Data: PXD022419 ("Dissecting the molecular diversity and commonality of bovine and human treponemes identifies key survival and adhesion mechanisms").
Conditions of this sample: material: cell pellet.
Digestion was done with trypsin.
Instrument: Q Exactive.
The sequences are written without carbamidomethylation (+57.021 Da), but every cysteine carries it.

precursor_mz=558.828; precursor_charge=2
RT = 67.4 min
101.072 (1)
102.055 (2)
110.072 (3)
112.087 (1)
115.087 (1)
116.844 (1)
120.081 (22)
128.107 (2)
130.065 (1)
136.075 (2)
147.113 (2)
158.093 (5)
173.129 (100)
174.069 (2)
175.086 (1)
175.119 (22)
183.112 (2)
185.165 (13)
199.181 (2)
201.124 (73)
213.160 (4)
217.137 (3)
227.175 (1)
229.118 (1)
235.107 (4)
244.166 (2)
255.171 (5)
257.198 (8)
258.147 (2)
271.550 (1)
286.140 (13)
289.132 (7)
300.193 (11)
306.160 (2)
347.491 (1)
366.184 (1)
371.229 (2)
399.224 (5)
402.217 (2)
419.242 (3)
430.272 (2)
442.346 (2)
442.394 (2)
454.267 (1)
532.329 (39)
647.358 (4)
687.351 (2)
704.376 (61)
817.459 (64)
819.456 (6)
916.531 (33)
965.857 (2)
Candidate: SLVLGDLLMR [99%]
Modifications: none
Chemical formula: C49H89N13O14S
Cleavages seen: 8 of 9
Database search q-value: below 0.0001
Residues the ladder does not order: S1-L2
Fragment assignments:
112.087  imm. R-NH3
158.093  y1-NH3
173.129  a2
175.119  y1
183.112  b2-H2O
185.165  internal LV-CO
199.181  internal LL-CO
201.124  b2
213.160  internal LV
227.175  internal LL
229.118  internal DL
286.140  internal LGD
289.132  y2-NH3
300.193  b3
306.160  y2
399.224  internal LGDL
402.217  y3-NH3
419.242  y3
532.329  y4
647.358  y5
687.351  y6-NH3
704.376  y6
817.459  y7
916.531  y8